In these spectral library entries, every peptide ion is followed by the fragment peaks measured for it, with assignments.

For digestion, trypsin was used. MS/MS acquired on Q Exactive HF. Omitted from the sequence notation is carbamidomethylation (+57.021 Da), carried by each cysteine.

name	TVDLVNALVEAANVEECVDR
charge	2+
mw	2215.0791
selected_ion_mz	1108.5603
mz[168.066]=10
mz[173.128]=18 "a2"
mz[175.120]=36 "y1"
mz[201.124]=27 "b2"
mz[204.087]=16
mz[229.118]=14 "internal-DL"
mz[298.177]=13
mz[299.172]=10 "internal-NAL"
mz[316.151]=57 "b3"
mz[328.187]=9 "internal-VDL"
mz[397.249]=19
mz[398.242]=16 "internal-LVNA"
mz[401.240]=15 "a4"
mz[411.224]=16 "b4-H2O"
mz[429.235]=27 "b4"
mz[512.253]=11
mz[513.269]=12
mz[530.262]=10
mz[549.248]=11 "y4"
mz[596.305]=10
mz[625.329]=13 "b6-NH3"
mz[629.336]=15
mz[633.364]=26
mz[643.350]=10
mz[678.295]=11 "y5"
mz[695.376]=19 "b7-H2O"
mz[696.362]=11 "b7-NH3"
mz[713.385]=22 "b7"
mz[807.328]=26 "y6"
mz[808.455]=10 "b8-H2O"
mz[906.408]=11 "y7"
mz[1020.443]=30 "y8"
mz[1091.477]=40 "y9"
mz[1162.521]=52 "y10"
mz[1291.560]=100 "y11"
mz[1390.633]=90 "y12"
mz[1503.716]=55 "y13"
mz[1574.751]=22 "y14"
mz[1688.801]=63 "y15"
mz[1787.854]=12 "y16"
Estimated probability: 99%